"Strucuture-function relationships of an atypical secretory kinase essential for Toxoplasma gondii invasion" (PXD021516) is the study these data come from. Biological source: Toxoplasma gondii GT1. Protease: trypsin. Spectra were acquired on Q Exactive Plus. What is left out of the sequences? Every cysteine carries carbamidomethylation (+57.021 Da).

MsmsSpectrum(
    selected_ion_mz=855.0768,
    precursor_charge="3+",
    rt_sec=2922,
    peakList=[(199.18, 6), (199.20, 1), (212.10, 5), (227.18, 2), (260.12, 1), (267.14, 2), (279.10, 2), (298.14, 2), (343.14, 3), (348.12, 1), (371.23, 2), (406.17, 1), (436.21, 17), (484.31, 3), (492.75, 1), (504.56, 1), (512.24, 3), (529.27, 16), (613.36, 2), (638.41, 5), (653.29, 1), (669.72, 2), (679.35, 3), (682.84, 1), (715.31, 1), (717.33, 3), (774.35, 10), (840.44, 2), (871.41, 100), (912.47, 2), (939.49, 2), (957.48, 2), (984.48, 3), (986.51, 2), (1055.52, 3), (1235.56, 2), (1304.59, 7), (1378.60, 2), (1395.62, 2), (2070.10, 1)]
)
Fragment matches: 529.27: y_5, 717.33: y_7, 774.35: y_8, 871.41: y_9, 436.21: y_9(2+), 984.48: y_10, 492.75: y_10(2+), 1055.52: y_11, 227.18: b_2, 484.31: b_5, 613.36: b_6, 957.48: b_9, 1235.56: b_11, 1395.62: b_12, 512.24: y_5-17, 939.49: b_9-18, 1378.60: b_12-17, 199.18: a_2, 212.10: int(PGG), 279.10: int(YD), 343.14: int(PGGM), 371.23: int(ISAV)
Peptide matches:
* LISAVENETYDCIAIPGGMPGAER 99%
Modifications: only the fixed ones
Elemental formula: C109H175N29O38S2
Mass error: -0.3 ppm
Explained intensity: 83%
Bond coverage: 12 of 23
From protein: DJ-1 family protein (TGGT1_214290, A0A125YQ11)
Residues: 127-150
Organism: Toxoplasma gondii
Neutral mass: 2562.209 Da
Stretches of unproven order: S3-V5, N7-T9, Y10-D11, G18-M19, P20-R24